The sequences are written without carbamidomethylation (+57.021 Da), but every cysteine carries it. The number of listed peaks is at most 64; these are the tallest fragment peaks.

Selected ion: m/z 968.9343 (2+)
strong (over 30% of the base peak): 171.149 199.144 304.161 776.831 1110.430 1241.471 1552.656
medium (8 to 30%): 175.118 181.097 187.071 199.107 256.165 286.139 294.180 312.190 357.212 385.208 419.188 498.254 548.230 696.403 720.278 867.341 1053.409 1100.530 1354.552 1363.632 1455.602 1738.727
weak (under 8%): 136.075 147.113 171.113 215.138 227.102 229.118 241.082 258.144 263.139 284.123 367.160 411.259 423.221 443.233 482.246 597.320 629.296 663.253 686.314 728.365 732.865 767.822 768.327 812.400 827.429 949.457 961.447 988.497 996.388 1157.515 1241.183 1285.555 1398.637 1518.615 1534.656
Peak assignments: y10 = 1110.430; y14 = 1552.656; y11 = 1241.471; y14^2 = 776.831; y2 = 304.161; a2 = 171.149; b2 = 199.144; b3 = 256.165; y9 = 1053.409; y7 = 867.341; y12 = 1354.552; y6 = 720.278; internal-PTL-H2O = 294.180; b4 = 385.208; y4 = 548.230; internal-PTL = 312.190; y16 = 1738.727; internal-PT-H2O = 181.097; y1 = 175.118; a4 = 357.212; internal-PT = 199.107; internal-VGE = 286.139; internal-GE = 187.071; y13 = 1455.602; y3 = 419.188; internal-PTLM = 443.233; internal-GEP = 284.123; internal-PT-CO = 171.113; b8 = 827.429; y8 = 996.388; internal-TL = 215.138; y14-H2O^2 M+1 = 768.327; y14-H2O = 1534.656; y14-H2O^2 = 767.822; internal-EP = 227.102; y5 = 663.253
Top hit: VVGEPTLMGGEFGDEDER, probability 0.99
Monoisotopic mass: 1935.8520 Da
Precursor error: +1.0 ppm
Explained intensity: 87%
Bond coverage: 16 of 17
Precursor neutral mass: 1935.854 Da

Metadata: The specimen is from Homo sapiens. Recorded for this sample: strain: K562; treatment: none (nuclear proteome); extract: nuclear extract, FASP digest; method: label-free, SAX fractionation; fraction: SAX pH 3. Fragmentation = HCD.